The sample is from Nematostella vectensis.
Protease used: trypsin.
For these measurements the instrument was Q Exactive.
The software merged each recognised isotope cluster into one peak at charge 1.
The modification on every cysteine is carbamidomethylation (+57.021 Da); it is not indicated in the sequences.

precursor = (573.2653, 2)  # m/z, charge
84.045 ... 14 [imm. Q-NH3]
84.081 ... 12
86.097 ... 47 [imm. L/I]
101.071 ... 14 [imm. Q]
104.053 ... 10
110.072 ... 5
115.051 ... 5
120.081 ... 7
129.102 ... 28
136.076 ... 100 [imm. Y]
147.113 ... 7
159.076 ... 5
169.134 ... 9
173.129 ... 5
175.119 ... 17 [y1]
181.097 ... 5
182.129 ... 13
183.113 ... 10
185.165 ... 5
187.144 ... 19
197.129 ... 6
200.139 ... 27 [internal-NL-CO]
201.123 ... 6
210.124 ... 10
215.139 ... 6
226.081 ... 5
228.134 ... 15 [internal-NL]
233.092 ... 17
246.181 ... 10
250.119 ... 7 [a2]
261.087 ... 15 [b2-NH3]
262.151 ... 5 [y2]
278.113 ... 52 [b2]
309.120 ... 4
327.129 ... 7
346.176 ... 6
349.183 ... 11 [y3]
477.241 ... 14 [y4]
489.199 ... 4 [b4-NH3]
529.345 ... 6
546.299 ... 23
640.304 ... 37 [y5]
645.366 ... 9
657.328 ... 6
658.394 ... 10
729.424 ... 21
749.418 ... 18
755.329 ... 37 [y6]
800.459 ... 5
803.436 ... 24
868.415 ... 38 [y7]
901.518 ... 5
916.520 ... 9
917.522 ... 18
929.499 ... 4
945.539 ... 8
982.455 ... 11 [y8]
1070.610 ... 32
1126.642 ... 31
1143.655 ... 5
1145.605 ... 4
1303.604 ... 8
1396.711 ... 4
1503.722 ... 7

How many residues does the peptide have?
It has 9 residues.

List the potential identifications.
{"YNLDYQSSR": 0.99}

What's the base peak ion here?
The m/z 136.076 peak is imm. Y, meaning the immonium ion of tyrosine.